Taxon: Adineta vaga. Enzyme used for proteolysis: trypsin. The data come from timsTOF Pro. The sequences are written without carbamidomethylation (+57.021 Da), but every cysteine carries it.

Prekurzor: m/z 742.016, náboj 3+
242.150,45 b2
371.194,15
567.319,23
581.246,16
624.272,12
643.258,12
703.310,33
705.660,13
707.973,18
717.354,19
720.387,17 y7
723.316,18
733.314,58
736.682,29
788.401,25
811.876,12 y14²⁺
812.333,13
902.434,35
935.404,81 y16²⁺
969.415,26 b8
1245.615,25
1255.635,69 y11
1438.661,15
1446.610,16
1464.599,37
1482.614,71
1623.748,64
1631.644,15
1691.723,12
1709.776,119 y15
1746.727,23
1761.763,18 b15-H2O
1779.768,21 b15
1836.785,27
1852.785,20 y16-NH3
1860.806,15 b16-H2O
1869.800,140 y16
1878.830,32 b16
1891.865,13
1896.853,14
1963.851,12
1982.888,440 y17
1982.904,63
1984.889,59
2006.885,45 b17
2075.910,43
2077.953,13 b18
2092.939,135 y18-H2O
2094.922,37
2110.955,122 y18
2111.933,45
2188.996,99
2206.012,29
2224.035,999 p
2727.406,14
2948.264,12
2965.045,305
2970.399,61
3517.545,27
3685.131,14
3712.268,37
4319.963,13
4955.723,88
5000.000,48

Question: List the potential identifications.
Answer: IQICSHDDTYRDSTSVQAK
Assignment confidence: almost certain

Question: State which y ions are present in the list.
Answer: y7, y11, y14, y15, y16, y17 and y18.